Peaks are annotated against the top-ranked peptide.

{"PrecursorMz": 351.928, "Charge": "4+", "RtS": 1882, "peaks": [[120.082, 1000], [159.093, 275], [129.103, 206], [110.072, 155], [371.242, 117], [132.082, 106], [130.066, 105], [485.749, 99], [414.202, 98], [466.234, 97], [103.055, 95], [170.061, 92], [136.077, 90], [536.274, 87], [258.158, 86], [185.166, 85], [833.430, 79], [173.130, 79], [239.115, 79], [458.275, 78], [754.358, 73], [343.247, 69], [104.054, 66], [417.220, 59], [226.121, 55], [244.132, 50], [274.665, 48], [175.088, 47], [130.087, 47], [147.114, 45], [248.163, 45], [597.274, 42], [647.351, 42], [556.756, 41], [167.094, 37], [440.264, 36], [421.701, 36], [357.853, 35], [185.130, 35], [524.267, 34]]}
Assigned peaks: {"y1": 147.114, "y2": 248.163, "y5": 647.351, "y6": 833.430, "y6^2": 417.220, "y7^2": 485.749, "y8^2": 536.274, "y8^3": 357.853, "y1-18": 129.103, "y1-17": 130.087, "internal-TH": 239.115, "immonium H": 110.072, "immonium F": 120.082, "immonium W": 159.093}
Interpretation: FWTHWNRETK
How sure: 99%
Could also be: none
Modified residues: none
Chemical formula: C66H89N19O16
Monoisotopic mass: 1403.6735 Da
Source protein: Splicing factor 3A subunit 2 (SF3A2, Q15428)
Protein positions: 195-204
Measured neutral mass: 1403.683 Da
Stretches of unproven order: F1-W2, N6-E8

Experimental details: The origin of the sample is Homo sapiens. Experimental condition: extract: whole proteome; method: triplex SILAC (light/medium/heavy), basic reversed-phase fractionation, Q Exactive; silac mix: light DMSO, medium lenalidomide 1 uM, heavy lenalidomide 10 uM; fraction: 23. Protein digestion was performed with trypsin. Fragmentation by HCD.